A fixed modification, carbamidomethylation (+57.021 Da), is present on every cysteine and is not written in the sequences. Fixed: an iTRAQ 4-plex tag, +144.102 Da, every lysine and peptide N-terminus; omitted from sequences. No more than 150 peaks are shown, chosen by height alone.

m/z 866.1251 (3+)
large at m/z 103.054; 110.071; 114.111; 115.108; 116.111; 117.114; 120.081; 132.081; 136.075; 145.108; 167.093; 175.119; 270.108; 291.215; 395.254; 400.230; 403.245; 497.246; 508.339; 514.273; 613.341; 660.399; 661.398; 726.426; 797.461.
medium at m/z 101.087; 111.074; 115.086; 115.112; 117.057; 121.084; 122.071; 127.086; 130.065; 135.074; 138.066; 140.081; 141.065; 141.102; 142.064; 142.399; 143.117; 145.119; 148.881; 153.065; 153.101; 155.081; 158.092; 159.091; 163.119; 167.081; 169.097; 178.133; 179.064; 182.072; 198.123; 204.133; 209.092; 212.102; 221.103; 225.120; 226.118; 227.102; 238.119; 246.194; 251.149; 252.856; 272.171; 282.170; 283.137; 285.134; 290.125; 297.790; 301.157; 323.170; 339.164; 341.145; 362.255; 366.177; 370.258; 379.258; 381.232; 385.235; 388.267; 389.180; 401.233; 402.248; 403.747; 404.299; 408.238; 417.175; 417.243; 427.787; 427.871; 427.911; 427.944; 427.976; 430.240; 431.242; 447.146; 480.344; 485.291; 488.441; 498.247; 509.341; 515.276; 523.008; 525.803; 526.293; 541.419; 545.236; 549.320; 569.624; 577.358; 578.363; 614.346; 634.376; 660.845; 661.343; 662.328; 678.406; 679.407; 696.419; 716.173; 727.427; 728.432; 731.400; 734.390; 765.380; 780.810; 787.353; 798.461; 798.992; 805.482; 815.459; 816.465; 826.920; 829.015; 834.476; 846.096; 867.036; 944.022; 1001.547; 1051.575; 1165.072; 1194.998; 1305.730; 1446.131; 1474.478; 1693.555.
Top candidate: HLISTHFAPGDFQGFALVNPQR
Confidence in the match: almost certain, 99%
Elemental formula: C117[13C]3H178N33[15N]O31; Calculated mass: 2595.3468 Da; Precursor error: +2.6 ppm; Explained intensity: 57%; Backbone bonds with an ion: 16 of 21; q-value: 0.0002; Protein match: Basement membrane-specific heparan sulfate proteoglycan core protein (HSPG2, P98160); Location: 1342-1363; Taxon: Homo sapiens; Stretches of unproven order: S4-T5, F7-A8, P9-D11, P20-Q21
Ions assigned:
110.071	Imm-H
116.111	reporter ion
114.111	reporter ion
120.081	Imm-F
508.339	b3
400.230	y3
115.108	reporter ion
117.114	reporter ion
270.108	int. PGD
514.273	y4
395.254	b2
175.119	y1
613.341	y5
726.426	y6
497.246	y4-NH3
797.461	y7
145.108	tag ion
678.406	b5-H2O
155.081	int. PG
509.341	b3 13C
515.276	y4 13C
727.427	y6 13C
226.118	int. PQ
614.346	y5 13C
417.243	b6^2
198.123	int. PQ-CO
498.247	y4-NH3 13C
798.461	y7 13C
408.238	b6-H2O^2
141.102	int. AP-CO
1001.547	y9
577.358	b4-H2O
480.344	a3
815.459	b6-H2O
679.407	b5-H2O 13C
127.086	int. PG-CO
545.236	int. PGDFQ
282.170	b1
158.092	y1-NH3
660.845	b11^2
417.175	int. PGDF
285.134	int. HF
696.419	b5
1051.575	b8
341.145	int. APGD
826.920	b14^2
734.390	b12^2
816.465	b6-H2O 13C
169.097	int. AP
578.363	b4-H2O 13C
212.102	int. NP
661.343	b11^2 13C
115.112	reporter ion
121.084	Imm-F 13C
728.432	y6 13C2
401.233	y3 13C
526.293	b8^2
111.074	Imm-H 13C

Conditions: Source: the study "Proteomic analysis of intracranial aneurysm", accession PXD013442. Organism(s): Homo sapiens. The sample: material: brain vessel tissue; groups in itraq mix: control and three intracranial aneurysm subgroups (pooled). The peptides result from digestion with trypsin. Instrument: LTQ Orbitrap (fragmentation by HCD).